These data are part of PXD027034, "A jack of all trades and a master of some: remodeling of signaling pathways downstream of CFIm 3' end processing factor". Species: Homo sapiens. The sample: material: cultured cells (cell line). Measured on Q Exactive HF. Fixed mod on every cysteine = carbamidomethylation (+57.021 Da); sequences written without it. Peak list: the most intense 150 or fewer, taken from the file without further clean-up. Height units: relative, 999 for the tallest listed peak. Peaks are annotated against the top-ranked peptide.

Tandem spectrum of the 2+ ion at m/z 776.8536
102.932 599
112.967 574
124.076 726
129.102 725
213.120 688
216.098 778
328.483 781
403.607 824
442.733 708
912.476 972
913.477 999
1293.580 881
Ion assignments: -
Rank 1: unknown
Precursor neutral mass: 1551.693 Da